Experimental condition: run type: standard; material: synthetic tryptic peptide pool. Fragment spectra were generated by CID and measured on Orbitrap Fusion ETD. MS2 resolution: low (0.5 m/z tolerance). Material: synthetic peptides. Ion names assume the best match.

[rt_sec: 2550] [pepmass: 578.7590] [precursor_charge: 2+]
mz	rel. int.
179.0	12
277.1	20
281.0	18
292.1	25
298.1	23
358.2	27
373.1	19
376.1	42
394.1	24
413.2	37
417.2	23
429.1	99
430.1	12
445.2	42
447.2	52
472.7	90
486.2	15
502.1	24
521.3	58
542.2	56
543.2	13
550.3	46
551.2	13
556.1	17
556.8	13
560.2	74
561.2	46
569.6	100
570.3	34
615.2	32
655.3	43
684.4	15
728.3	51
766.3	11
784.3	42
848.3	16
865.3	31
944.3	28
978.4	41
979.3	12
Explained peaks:
ion	m/z
y1	179.0
y2	292.1
y3	429.1
y4	542.2
y5	655.3
y6	784.3
y7	944.3
y7++	472.7
y8++	521.3
b3	373.1
b4	502.1
b5	615.2
b6	728.3
b7	865.3
b8	978.4
y6-H2O	766.3
precursor-H2O++	569.6
y3 isotope	430.1
y4 isotope	543.2
b8 isotope	979.3
Best match: DPC[Carbamidomethyl]ELLHLC[Carbamidomethyl]
Conf.: secure
Elemental formula: C48H77N13O16S2
Calculated mass: 1155.5053 Da
Precursor error: -1.6 ppm
Intensity explained: 57%
Bond coverage: 8 of 8
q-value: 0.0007
Specificity: one end was not made by the enzyme
Order not fixed by the main ion series: none